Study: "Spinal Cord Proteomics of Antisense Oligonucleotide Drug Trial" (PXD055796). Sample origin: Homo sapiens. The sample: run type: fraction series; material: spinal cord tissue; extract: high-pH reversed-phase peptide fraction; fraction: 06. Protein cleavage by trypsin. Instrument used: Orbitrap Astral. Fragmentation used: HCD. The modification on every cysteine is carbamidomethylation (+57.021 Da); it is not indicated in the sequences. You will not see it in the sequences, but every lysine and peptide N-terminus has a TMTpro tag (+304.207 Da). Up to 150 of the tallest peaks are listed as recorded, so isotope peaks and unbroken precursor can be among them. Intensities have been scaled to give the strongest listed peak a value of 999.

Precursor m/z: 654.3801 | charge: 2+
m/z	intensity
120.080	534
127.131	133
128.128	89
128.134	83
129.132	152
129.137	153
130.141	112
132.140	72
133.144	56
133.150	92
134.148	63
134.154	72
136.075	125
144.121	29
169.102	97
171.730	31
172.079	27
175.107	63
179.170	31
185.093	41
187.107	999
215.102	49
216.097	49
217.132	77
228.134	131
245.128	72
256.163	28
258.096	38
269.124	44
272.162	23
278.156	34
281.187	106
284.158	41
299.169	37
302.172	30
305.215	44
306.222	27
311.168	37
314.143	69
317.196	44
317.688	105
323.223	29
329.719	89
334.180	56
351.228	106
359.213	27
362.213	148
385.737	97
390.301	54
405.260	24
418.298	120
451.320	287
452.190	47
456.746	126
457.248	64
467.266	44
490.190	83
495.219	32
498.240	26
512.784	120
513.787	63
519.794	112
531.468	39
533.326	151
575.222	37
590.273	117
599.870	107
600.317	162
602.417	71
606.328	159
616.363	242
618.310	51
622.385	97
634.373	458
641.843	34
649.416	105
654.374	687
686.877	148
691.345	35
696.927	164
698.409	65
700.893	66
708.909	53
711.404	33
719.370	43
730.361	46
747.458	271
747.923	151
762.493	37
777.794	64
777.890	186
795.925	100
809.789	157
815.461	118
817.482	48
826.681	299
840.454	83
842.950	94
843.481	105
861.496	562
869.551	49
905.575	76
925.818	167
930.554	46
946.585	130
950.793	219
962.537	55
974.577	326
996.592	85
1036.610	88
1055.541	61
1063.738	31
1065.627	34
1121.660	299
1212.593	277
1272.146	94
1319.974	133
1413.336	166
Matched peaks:
187.11: y2 +PA
334.18: y3 +F
418.30: b1 +I
533.33: b2 +D
634.37: b3 +T
747.46: b4 +I
861.50: b5 +N
974.58: b6 +L
1121.66: b7 +F
616.36: b3-H2O
843.48: b5-H2O
390.30: a1
946.59: a6
120.08: F immonium
305.22: tag ion
127.13: reporter
128.13: reporter
128.13: reporter
129.13: reporter
129.14: reporter
130.14: reporter
132.14: reporter
133.14: reporter
133.15: reporter
134.15: reporter
134.15: reporter
First choice: IDTINLFPA
Confidence: 99%
Modified residues: only the fixed ones
Chemical formula: C55[13C]7H99N11[15N]2O17
Error: -0.1 ppm
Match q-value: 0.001
Protein match: Ceruloplasmin (CP, P00450)
Observed mass: 1306.746 Da
Peptide ends: one end was not made by the enzyme
Residues whose order the peaks leave open: P8-A9